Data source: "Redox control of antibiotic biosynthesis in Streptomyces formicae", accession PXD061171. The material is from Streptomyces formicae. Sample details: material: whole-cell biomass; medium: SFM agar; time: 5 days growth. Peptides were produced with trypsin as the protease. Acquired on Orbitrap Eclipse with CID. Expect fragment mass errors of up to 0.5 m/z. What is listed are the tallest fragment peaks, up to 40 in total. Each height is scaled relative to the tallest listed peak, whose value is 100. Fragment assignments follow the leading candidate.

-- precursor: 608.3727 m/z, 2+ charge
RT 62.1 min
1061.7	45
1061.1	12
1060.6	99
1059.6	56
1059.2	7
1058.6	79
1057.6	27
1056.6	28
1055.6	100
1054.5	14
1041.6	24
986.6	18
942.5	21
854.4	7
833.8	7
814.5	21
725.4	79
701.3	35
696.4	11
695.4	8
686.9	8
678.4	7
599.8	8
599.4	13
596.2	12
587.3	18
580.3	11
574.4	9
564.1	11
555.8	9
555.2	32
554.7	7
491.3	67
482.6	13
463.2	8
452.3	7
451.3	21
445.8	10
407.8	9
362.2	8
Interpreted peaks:
mz,ion
725.4,y6+
854.4,y7+ +E
362.2,b1+ +[TMTpro]-G
491.3,b2+ +E
701.3,b4+ +PI
814.5,b5+ +L
942.5,b6+ +Q
1041.6,b7+ +V
463.2,a2+
599.4,p-H2O++
Proposed peptide: [TMTpro]-GEPILQVR (high)
Calculated mass: 1214.7308 Da; Backbone bonds with an ion: 6 of 7